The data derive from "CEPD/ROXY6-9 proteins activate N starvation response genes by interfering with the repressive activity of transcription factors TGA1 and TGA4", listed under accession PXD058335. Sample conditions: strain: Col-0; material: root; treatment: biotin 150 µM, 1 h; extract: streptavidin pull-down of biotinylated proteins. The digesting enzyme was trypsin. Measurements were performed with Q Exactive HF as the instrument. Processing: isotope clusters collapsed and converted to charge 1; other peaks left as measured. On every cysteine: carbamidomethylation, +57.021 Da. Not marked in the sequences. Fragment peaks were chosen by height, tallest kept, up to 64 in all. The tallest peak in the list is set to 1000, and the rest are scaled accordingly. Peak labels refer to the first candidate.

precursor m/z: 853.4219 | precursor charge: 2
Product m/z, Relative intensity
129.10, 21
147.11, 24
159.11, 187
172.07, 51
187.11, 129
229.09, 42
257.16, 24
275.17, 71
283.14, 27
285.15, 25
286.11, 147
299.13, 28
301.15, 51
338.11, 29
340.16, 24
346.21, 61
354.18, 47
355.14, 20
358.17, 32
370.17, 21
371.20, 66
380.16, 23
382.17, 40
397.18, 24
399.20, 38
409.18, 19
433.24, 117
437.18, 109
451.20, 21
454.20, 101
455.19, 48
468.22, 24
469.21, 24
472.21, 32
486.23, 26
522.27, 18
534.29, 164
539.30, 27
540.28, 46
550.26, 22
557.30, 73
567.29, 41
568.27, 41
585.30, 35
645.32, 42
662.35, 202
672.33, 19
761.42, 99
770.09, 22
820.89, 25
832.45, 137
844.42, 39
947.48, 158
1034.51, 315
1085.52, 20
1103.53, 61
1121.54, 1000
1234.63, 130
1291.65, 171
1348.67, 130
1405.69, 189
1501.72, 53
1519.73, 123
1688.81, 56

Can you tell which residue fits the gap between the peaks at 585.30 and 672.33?
The match is serine (S): gap 87.03, residue mass 87.03.

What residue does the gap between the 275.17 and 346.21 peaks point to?
Observed difference: 71.04. Matching residue: alanine (A). Residue mass: 71.04.

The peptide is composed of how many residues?
The peptide has 19 residues.

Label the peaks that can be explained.
y1 = 147.11, y3 = 275.17, y4 = 346.21, y5 = 433.24, y6 = 534.29, y7 = 662.35, y8 = 761.42, y9 = 832.45, y10 = 947.48, y11 = 1034.51, y12 = 1121.54, y13 = 1234.63, y14 = 1291.65, y15 = 1348.67, y16 = 1405.69, y17 = 1519.73, b2 = 187.11, b3 = 301.15, b4 = 358.17, b6 = 472.21, b7 = 585.30, b8 = 672.33, y1-H2O = 129.10, y3-H2O = 257.16, y7-NH3 = 645.32, y12-H2O = 1103.53, y17-H2O = 1501.72, b3-H2O = 283.14, b4-H2O = 340.16, b5-H2O = 397.18, b6-H2O = 454.20, b6-NH3 = 455.19, b7-H2O = 567.29, b7-NH3 = 568.27, a2 = 159.11, a7 = 557.30, prec-H2O 2+ = 844.42, internal NG = 172.07, internal NGG = 229.09, internal GGGI = 285.15, internal NGGG = 286.11

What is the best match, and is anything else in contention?
SVNGGGISSDAVQTSAGAK
Match confidence: 99%

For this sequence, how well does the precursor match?
theoretical_mz=853.4212; error=+0.8 ppm.

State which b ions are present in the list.
b2, b3, b4, b6, b7 and b8.

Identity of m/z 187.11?
The signal at m/z 187.11 corresponds to b2, namely the first 2 residues (SV), charge 1+.